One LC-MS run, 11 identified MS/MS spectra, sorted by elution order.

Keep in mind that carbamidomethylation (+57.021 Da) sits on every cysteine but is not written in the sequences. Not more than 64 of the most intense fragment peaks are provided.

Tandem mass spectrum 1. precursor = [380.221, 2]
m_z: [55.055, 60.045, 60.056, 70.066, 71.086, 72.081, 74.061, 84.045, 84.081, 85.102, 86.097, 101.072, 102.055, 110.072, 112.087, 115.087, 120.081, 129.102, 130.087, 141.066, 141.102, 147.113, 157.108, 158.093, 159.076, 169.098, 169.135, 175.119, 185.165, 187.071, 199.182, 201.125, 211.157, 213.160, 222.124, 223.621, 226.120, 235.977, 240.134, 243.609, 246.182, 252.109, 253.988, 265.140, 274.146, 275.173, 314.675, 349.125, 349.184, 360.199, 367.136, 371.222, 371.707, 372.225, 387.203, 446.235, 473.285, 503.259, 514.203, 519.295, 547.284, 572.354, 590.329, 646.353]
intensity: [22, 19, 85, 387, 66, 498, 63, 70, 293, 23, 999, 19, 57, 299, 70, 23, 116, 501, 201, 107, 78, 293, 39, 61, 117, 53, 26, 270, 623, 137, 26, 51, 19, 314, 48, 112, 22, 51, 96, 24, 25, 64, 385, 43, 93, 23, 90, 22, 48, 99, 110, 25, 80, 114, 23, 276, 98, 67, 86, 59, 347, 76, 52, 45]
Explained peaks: {"175.119": "y1 +R", "349.184": "y3 +SS", "446.235": "y4 +P", "223.621": "y4(2+)", "547.284": "y5 +T", "274.146": "y5(2+)", "646.353": "y6 +V", "213.160": "b2 +IV", "157.108": "y1-H2O", "158.093": "y1-NH3", "265.140": "y5-H2O(2+)", "314.675": "y6-H2O(2+)", "185.165": "a2", "371.707": "p-NH3(2+)", "201.125": "internal VT", "60.045": "immonium S", "70.066": "immonium P", "72.081": "immonium V", "74.061": "immonium T", "86.097": "immonium L/I", "112.087": "immonium R-NH3"}
Proposed peptide: IVTPSSR
Confidence in the match: almost certain, 98%
Runners-up: none

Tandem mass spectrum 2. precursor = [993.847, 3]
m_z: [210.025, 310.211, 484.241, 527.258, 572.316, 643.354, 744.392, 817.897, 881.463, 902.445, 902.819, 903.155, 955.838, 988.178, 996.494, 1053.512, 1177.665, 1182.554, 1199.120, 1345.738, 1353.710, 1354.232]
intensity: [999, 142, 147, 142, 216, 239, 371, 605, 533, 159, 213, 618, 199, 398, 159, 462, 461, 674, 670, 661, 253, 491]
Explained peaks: {"572.316": "y5", "643.354": "y6 +A", "744.392": "y7 +T", "881.463": "y8 +H", "996.494": "y9 +D", "1053.512": "y10 +G", "527.258": "y10(2+)", "1182.554": "y11 +E", "817.897": "y16(2+)", "1199.120": "y23(2+)", "1353.710": "y26(2+) +PIV", "902.819": "y26(3+)", "484.241": "b5", "1177.665": "b11", "1345.738": "b13 +PA", "988.178": "p-NH3(3+)", "310.211": "internal PIV", "903.155": "y26(3+) iso1"}
Proposed peptide: DGTPIVPIREVPAPQGAVEGDHTAPTQAR
Confidence in the match: highly likely, 90%
Runners-up: none

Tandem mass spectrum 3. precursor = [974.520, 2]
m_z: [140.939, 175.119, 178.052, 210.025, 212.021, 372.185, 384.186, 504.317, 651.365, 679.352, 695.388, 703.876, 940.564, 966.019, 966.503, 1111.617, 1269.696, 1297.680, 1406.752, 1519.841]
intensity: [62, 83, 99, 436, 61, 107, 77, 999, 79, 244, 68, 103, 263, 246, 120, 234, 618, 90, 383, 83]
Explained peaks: {"175.119": "y1 +R", "940.564": "y9", "1111.617": "y11 +GN", "1269.696": "y13 +GT", "1406.752": "y14 +H", "703.876": "y14(2+)", "1519.841": "y15 +L", "679.352": "b7", "966.019": "p-NH3(2+)", "372.185": "internal SNGL"}
Proposed peptide: GSNGLLHGTGNPAATVNLVR
Confidence in the match: highly likely, 90%
Runners-up: none

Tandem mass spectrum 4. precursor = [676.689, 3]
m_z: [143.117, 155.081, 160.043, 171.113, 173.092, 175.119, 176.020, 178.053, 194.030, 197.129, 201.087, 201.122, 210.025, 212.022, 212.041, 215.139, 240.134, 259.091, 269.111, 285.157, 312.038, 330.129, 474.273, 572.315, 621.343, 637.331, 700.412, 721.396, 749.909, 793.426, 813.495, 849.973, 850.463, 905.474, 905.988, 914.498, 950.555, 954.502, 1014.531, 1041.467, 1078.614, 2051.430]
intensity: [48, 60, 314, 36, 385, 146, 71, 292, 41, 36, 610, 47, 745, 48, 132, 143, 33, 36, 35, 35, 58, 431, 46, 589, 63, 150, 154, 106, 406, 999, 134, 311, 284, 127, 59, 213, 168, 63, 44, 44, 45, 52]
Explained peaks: {"175.119": "y1 +R", "572.315": "y6", "700.412": "y7 +K", "813.495": "y8 +L", "950.555": "y9 +H", "1078.614": "y10 +Q", "621.343": "y11(2+) +Y", "721.396": "y13(2+) +SL", "749.909": "y14(2+) +G", "793.426": "y15(2+) +S", "849.973": "y16(2+) +I", "914.498": "y17(2+) +E", "201.087": "b2 +AE", "330.129": "b3 +E", "905.474": "y17-H2O(2+)", "173.092": "a2", "1014.531": "p(2+)", "155.081": "internal PG", "201.122": "internal IS", "259.091": "internal EE"}
Proposed peptide: AEEISGSLYQHLKPGTAAR
Confidence in the match: almost certain, 99%
Runners-up: none

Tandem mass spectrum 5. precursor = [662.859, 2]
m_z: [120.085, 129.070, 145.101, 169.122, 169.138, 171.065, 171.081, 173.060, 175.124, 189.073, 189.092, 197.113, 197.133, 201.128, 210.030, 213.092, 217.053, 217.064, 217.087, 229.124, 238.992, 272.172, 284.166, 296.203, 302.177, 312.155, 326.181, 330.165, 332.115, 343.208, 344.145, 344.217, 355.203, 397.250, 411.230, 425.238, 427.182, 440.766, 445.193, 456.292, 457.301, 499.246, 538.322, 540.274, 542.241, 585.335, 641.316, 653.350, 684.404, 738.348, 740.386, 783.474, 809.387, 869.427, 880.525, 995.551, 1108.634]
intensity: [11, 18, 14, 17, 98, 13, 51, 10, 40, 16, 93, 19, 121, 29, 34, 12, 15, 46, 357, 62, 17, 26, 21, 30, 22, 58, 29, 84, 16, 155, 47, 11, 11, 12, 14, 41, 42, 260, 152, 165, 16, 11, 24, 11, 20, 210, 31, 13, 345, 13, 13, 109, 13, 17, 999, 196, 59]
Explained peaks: {"343.208": "y3 +PAR", "456.292": "y4 +I", "585.335": "y5 +E", "684.404": "y6 +V", "783.474": "y7 +V", "880.525": "y8 +P", "440.766": "y8(2+)", "995.551": "y9 +D", "1108.634": "y10 +L", "330.165": "b3 +TDL", "445.193": "b4 +D", "542.241": "b5 +P", "641.316": "b6 +V", "740.386": "b7 +V", "869.427": "b8 +E", "326.181": "y3-NH3", "312.155": "b3-H2O", "427.182": "b4-H2O", "344.145": "internal DLD", "425.238": "internal LDPV", "538.322": "internal PVVEI"}
Proposed peptide: TDLDPVVEIPAR
Confidence in the match: almost certain, 99%
Runners-up: none

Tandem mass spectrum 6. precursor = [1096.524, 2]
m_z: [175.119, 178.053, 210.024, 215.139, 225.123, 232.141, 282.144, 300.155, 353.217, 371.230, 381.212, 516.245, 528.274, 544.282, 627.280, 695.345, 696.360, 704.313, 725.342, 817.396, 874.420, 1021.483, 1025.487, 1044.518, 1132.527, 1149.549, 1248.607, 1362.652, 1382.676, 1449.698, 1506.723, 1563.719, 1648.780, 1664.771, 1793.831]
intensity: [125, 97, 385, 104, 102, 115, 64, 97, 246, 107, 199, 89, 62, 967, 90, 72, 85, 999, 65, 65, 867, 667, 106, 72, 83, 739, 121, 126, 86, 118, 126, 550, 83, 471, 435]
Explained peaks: {"175.119": "y1 +R", "232.141": "y2 +G", "544.282": "y5 +PNT", "704.313": "y6 +C", "817.396": "y7 +I", "874.420": "y8 +G", "1021.483": "y9 +F", "1149.549": "y10 +Q", "1248.607": "y11 +V", "1362.652": "y12 +N", "1449.698": "y13 +S", "725.342": "y13(2+)", "1506.723": "y14 +G", "1563.719": "y15 +G", "1664.771": "y16 +T", "1793.831": "y17 +E", "300.155": "b3 +EIG", "528.274": "b5 +VE", "1648.780": "b16", "1132.527": "y10-NH3", "225.123": "b2-H2O", "282.144": "b3-H2O", "381.212": "b4-H2O", "1025.487": "b11-H2O", "215.139": "a2"}
Proposed peptide: EIGVETGGSNVQFGICPNTGR
Confidence in the match: almost certain, 99%
Runners-up: none

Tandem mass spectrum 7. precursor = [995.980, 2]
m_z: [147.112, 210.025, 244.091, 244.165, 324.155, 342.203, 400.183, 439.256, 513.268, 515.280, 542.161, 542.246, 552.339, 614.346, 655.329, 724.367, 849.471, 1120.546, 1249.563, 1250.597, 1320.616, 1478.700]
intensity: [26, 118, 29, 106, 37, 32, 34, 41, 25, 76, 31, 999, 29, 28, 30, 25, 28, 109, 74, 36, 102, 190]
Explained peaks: {"147.112": "y1 +K", "244.165": "y2 +P", "515.280": "y5 +AAE", "614.346": "y6 +V", "1120.546": "y11", "1320.616": "y13 +AE", "1478.700": "y15 +GT", "400.183": "b5", "513.268": "b6 +L", "724.367": "b9-H2O", "244.091": "internal AGD"}
Proposed peptide: GVAGDLGTAEGCAAFVAAEPK
Confidence in the match: highly likely, 90%
Runners-up: none

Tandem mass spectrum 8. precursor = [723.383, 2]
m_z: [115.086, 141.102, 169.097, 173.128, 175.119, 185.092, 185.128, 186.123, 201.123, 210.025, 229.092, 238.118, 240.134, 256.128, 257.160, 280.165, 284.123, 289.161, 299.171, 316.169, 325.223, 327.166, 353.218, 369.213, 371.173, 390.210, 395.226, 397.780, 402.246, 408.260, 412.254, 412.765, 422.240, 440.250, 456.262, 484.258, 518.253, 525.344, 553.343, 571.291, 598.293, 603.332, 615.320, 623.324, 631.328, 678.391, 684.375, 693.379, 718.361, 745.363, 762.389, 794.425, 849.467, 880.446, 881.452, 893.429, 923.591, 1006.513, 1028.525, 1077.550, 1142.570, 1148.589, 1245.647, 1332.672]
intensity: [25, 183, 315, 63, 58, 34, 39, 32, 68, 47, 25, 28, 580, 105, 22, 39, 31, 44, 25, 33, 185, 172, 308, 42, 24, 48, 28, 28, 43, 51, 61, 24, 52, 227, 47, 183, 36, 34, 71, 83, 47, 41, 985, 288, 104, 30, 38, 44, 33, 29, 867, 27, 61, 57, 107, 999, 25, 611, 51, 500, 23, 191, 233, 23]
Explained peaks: {"175.119": "y1 +R", "390.210": "y4 +GSA", "615.320": "y6 +PQ", "762.389": "y7 +F", "893.429": "y8 +M", "1006.513": "y9 +L", "1077.550": "y10 +A", "1148.589": "y11 +A", "1245.647": "y12 +P", "623.324": "y12(2+)", "1332.672": "y13 +S", "201.123": "b2 +IS", "369.213": "b4 +PA", "440.250": "b5 +A", "684.375": "b7 +LM", "598.293": "y6-NH3", "745.363": "y7-NH3", "280.165": "b3-H2O", "422.240": "b5-H2O", "173.128": "a2", "412.254": "a5", "141.102": "internal PA-CO", "169.097": "internal PA", "185.092": "internal SP", "185.128": "internal AL", "238.118": "internal SPA-H2O", "240.134": "internal PAA", "256.128": "internal SPA", "316.169": "internal ALM", "327.166": "internal SPAA", "353.218": "internal PAAL", "484.258": "internal PAALM", "631.328": "internal PAALMF"}
Proposed peptide: ISPAALMFPQGSAR
Confidence in the match: almost certain, 99%
Runners-up: none

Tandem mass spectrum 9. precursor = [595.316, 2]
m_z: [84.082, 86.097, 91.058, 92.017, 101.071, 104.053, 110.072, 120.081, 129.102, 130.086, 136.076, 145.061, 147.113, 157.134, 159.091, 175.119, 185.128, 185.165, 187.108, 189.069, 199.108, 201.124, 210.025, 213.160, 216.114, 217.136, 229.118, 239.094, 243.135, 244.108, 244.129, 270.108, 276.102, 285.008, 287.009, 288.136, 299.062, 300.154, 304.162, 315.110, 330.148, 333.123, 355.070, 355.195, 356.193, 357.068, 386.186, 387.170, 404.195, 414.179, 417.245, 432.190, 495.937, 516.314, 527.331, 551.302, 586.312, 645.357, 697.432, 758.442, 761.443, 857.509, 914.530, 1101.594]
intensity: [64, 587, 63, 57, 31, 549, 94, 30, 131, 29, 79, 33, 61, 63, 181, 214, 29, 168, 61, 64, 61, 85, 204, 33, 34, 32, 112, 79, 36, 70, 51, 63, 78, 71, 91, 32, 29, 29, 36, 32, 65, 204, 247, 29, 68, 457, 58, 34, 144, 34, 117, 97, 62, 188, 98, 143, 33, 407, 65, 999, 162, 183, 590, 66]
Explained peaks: {"175.119": "y1 +R", "304.162": "y2 +E", "417.245": "y3 +L", "516.314": "y4 +V", "645.357": "y5 +E", "758.442": "y6 +L", "857.509": "y7 +V", "914.530": "y8 +G", "145.061": "b2 +SG", "276.102": "b3 +M", "333.123": "b4 +G", "432.190": "b5 +V", "315.110": "b4-H2O", "414.179": "b5-H2O", "404.195": "a5", "586.312": "p-H2O(2+)", "185.165": "internal VL-CO", "189.069": "internal GM", "201.124": "internal EV-CO", "213.160": "internal VL", "229.118": "internal EV", "243.135": "internal LE", "288.136": "internal MGV", "86.097": "immonium L/I", "104.053": "immonium M"}
Proposed peptide: SGMGVLEVLER
Confidence in the match: almost certain, 99%
Runners-up: none

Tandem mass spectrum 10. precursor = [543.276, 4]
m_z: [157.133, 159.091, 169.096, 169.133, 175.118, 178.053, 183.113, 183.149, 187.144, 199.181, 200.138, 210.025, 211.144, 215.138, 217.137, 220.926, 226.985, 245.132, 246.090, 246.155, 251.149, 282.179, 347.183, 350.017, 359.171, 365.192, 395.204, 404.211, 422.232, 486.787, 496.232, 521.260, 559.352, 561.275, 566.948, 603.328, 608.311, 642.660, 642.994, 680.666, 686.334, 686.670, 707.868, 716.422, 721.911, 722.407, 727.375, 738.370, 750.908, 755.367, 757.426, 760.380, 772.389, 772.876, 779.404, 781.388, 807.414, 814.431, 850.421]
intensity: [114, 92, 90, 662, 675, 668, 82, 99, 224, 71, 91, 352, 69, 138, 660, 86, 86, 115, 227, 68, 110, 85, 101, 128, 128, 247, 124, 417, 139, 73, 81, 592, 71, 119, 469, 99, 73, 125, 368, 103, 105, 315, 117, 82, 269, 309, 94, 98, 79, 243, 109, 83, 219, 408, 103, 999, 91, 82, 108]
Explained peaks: {"175.118": "y1 +R", "807.414": "y6", "404.211": "y6(2+)", "781.388": "y13(2+)", "521.260": "y13(3+)", "566.948": "y14(3+) +H", "642.660": "y16(3+) +NI", "686.334": "y17(3+) +M", "245.132": "b2 +IM", "359.171": "b3 +N", "395.204": "y6-H2O(2+)", "772.389": "y13-H2O(2+)", "772.876": "y13-NH3(2+)", "217.137": "a2", "246.090": "internal MN", "251.149": "internal IH", "365.192": "internal NIH", "496.232": "internal MNIH"}
Proposed peptide: IMNIHPGVTREDSPYERR
Confidence in the match: highly likely, 90%
Runners-up: none

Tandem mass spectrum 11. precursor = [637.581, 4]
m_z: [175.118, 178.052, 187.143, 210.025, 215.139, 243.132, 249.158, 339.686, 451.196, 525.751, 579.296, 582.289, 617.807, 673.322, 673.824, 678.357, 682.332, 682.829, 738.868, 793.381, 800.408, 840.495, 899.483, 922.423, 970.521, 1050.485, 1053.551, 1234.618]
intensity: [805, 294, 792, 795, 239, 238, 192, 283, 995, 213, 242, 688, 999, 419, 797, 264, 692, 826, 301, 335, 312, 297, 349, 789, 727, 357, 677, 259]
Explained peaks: {"451.196": "y4", "579.296": "y5 +K", "678.357": "y6 +V", "339.686": "y6(2+)", "793.381": "y7 +D", "922.423": "y8 +E", "1050.485": "y9 +Q", "525.751": "y9(2+)", "582.289": "y10(2+) +L", "1234.618": "y11 +A", "617.807": "y11(2+)", "682.332": "y12(2+) +E", "738.868": "y13(2+) +I", "800.408": "b8", "899.483": "b9 +V", "970.521": "b10 +A", "673.322": "y12-H2O(2+)", "673.824": "y12-NH3(2+)", "1053.551": "b11-H2O", "187.143": "internal TI-CO", "215.139": "internal TI", "243.132": "internal IE", "682.829": "y12(2+) iso1"}
Proposed peptide: GVTDIKADVATIEALQEDVKGSCK
Confidence in the match: almost certain, 99%
Runners-up: none

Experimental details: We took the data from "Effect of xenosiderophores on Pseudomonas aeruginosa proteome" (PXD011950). Organism: Pseudomonas aeruginosa PAO1. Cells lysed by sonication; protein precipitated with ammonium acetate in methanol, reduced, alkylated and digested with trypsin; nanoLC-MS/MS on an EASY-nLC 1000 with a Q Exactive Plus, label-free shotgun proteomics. Experimental condition: strain: PAO1; material: cell lysate; medium: iron-starvation medium. Proteins were digested with trypsin.